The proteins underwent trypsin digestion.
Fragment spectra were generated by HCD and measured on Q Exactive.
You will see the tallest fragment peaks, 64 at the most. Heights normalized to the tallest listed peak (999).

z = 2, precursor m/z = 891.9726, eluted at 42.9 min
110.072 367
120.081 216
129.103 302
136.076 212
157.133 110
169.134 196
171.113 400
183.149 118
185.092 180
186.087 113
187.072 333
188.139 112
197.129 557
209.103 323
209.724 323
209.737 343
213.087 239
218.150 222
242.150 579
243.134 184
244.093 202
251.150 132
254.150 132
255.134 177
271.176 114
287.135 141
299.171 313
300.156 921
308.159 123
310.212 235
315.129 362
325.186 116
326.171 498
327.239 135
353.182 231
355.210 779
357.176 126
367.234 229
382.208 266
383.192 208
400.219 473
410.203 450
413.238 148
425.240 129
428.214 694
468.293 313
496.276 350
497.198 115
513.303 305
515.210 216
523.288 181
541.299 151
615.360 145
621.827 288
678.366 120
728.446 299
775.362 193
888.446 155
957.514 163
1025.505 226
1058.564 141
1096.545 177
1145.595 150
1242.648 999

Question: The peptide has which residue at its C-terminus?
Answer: The residue is lysine (K).

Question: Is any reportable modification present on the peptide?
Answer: None to report.

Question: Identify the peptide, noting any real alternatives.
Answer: GALGELPSTGGDLFIHAK 0.99

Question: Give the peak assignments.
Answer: y2 +AK (218.150), y3 +H (355.210), y4 +I (468.293), y5 +F (615.360), y6 +L (728.446), y9 +GGD (957.514), y10 +T (1058.564), y11 +S (1145.595), y12 +P (1242.648), y12++ (621.827), y13++ +L (678.366), b3 +GAL (242.150), b4 +G (299.171), b5 +E (428.214), b6 +L (541.299), y1-H2O (129.103), b5-H2O (410.203), b6-H2O (523.288), a4 (271.176), a5 (400.219), a6 (513.303), internal LGE (300.156), internal LGEL (413.238), internal PSTGGD (515.210), immonium H (110.072), immonium F (120.081)

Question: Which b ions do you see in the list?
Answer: b3, b4, b5 and b6.

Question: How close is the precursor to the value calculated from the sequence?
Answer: Calc. m/z 891.9729, error -0.3 ppm.